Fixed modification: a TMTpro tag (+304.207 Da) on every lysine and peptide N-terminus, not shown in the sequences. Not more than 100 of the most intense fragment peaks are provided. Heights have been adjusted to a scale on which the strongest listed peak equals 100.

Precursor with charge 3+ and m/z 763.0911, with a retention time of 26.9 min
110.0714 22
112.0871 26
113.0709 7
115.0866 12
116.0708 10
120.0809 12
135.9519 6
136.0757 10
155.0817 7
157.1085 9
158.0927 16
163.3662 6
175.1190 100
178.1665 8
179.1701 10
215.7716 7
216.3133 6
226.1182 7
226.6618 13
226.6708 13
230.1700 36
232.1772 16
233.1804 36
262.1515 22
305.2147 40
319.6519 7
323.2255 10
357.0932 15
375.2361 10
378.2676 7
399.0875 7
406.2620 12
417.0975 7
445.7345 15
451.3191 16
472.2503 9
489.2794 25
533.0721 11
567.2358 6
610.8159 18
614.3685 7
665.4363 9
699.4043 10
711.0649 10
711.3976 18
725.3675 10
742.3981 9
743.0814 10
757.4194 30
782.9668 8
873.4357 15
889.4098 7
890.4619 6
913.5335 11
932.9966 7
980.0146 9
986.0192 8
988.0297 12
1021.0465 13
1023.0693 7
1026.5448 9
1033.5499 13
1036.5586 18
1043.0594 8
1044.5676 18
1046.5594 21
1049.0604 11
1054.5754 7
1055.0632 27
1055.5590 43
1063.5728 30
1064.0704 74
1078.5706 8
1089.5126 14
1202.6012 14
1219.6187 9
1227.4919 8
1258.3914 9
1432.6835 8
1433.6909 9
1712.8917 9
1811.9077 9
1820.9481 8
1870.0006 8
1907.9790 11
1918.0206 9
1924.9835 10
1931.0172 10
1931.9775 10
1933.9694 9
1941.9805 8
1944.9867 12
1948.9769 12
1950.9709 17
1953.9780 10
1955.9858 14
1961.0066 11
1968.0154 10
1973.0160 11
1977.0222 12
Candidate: TKTEISEMNRNISR 99%
Formula: C83[13C]14H169N25[15N]4O31S
Mass error: -4.2 ppm
Share of listed intensity explained: 31%
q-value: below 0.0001
Source protein: Keratin, type II cytoskeletal 8 (KRT8, P05787)
Neutral mass: 2286.251 Da
Assignments:
| m/z | ion |
|---|---|
| 175.1190 | y1 |
| 262.1515 | y2 |
| 375.2361 | y3 |
| 489.2794 | y4 |
| 890.4619 | y7 |
| 445.7345 | y7^2+ |
| 1219.6187 | y10 |
| 725.3675 | y12^2+ |
| 406.2620 | b1 |
| 699.4043 | b7^2+ |
| 157.1085 | y1-H2O |
| 158.0927 | y1-NH3 |
| 472.2503 | y4-NH3 |
| 742.3981 | y6-NH3 |
| 873.4357 | y7-NH3 |
| 1089.5126 | y9-NH3 |
| 1202.6012 | y10-NH3 |
| 1432.6835 | y12-NH3 |
| 932.9966 | y13-NH3^2+ |
| 378.2676 | a1 |
| 757.4194 | prec-NH3^3+ |
| 112.0871 | imm. R-NH3 |
| 305.2147 | tag ion |
| 1433.6909 | y12-NH3 M+1 |

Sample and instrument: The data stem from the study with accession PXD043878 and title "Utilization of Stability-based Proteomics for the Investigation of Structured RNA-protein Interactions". Material from Homo sapiens was analysed. Experimental condition: strain: LNCaP; material: nuclear lysate. The proteins had been digested by trypsin. Instrument used: Orbitrap Exploris 480. Fragmentation used: HCD.